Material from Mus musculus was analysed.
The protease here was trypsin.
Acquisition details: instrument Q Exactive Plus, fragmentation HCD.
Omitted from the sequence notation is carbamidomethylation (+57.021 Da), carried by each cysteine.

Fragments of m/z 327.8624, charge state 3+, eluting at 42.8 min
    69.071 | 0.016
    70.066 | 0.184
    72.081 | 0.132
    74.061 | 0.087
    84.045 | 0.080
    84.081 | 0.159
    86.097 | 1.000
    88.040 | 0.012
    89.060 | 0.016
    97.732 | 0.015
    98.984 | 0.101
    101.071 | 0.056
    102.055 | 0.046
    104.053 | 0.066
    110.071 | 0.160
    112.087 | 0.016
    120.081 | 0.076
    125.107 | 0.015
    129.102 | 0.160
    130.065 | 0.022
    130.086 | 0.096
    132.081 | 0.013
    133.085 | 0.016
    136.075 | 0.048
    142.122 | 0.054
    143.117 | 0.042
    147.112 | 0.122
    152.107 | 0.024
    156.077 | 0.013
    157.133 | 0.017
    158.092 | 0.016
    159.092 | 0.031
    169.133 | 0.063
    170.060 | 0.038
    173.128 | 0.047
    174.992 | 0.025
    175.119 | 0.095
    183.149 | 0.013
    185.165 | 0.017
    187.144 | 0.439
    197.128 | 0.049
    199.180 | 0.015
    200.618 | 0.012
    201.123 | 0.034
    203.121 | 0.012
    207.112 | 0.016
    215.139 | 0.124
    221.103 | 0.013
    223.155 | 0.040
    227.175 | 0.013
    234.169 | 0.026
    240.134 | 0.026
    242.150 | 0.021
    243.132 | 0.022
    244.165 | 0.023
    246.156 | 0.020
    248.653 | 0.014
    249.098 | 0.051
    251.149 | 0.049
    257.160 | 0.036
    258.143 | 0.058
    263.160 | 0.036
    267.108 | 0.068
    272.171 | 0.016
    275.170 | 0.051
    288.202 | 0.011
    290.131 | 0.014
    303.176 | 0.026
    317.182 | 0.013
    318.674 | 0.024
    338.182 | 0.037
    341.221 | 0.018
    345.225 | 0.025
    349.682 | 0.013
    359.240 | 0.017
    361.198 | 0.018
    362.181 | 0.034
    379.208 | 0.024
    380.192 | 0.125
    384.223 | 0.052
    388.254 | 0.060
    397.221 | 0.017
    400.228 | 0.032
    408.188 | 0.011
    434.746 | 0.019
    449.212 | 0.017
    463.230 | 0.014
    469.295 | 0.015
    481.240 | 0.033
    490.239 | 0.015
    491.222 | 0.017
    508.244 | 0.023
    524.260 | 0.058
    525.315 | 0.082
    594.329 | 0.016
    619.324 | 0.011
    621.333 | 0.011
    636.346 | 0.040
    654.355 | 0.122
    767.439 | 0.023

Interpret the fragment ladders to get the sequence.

The neutral mass calculated from the precursor m/z 327.8624 and charge 3+ is 980.565 Da.

Reading from the C-terminal end, the y series starts at water plus a proton (19.018):
y1 147.112: +128.094 = K
y2 275.170: +128.058 = Q
y3 388.254: +113.084 = L/I
y4 525.315: +137.061 = H
y5 654.355: +129.040 = E
y6 767.439: +113.084 = L/I
From the end of the y ladder to the whole peptide (MH+): 214.13 = a gap that fits L/I + T (order open)

Reading, N- to C-terminus: [214.13 Da]LEHLQK (unresolved stretches are given as masses). L stands for leucine or isoleucine, which have the same mass.

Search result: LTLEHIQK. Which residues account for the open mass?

214.13 = LT (calculated 214.132)
The whole peptide comes to 980.565 Da, against 980.565 measured.

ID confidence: 99%
Ions assigned: 74.061 y_1++; 84.045 Imm-E-H2O; 84.081 Imm-K-NH3; 86.097 Imm-L/I; 101.071 Imm-Q; 102.055 Imm-E; 110.071 Imm-H; 129.102 y_1-H2O; 130.086 y_1-NH3; 147.112 y_1; 187.144 a_2; 197.128 b_2-H2O; 215.139 b_2; 223.155 internal HI-CO; 242.150 internal IQ; 243.132 internal LE; 249.098 internal EH-H2O; 251.149 internal HI; 257.160 y_2-H2O; 258.143 y_2-NH3; 263.160 y_4++; 267.108 internal EH; 275.170 y_2; 318.674 y_5-H2O++; 362.181 internal LEH-H2O; 379.208 internal HIQ; 380.192 internal LEH; 384.223 y_6++; 388.254 y_3; 434.746 y_7++; 481.240 internal TLEH; 525.315 y_4; 636.346 y_5-H2O; 654.355 y_5; 767.439 y_6